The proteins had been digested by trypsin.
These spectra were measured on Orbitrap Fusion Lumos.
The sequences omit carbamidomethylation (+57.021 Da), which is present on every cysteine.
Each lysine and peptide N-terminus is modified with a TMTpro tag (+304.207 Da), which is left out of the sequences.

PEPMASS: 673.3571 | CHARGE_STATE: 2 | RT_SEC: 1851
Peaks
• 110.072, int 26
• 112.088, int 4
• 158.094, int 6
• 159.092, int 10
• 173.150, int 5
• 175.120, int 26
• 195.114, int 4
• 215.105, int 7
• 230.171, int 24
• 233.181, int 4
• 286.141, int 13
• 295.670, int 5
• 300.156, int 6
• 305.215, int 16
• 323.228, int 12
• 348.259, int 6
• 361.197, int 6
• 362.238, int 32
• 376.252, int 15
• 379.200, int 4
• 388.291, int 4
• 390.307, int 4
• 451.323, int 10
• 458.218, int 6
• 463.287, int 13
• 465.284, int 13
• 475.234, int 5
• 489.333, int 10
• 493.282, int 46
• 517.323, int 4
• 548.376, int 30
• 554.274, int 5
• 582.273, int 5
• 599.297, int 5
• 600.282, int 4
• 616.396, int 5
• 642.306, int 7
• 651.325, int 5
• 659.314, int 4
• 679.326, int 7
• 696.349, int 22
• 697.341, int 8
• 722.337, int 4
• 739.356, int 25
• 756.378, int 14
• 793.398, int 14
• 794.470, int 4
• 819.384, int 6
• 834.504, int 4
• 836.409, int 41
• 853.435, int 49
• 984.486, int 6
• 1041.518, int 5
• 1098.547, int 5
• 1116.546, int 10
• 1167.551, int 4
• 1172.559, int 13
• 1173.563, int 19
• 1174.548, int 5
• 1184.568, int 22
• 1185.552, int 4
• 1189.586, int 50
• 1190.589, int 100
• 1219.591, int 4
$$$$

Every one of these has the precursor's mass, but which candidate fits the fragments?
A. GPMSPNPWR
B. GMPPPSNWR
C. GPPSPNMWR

GMPPPSNWR, labeled B. b and y ions matched in the spectrum: 5 for A, 9 for B and 4 for C.

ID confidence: very strong, 99%
Identified fragments: y7 at 853.435; b2 at 493.282; y7-NH3 at 836.409; b1 at 362.238; y1 at 175.120; y6-NH3 at 739.356; whole tag at 305.215; y6 at 756.378; a2 at 465.284; Imm-W at 159.092; internal PPPSNW at 679.326; y5-NH3 at 642.306; y3-NH3 at 458.218; y2 at 361.197; y1-NH3 at 158.094; y8 at 984.486; y3 at 475.234; internal PPSNW at 582.273; Imm-R-NH3 at 112.088; internal PPPS at 379.200; y5 at 659.314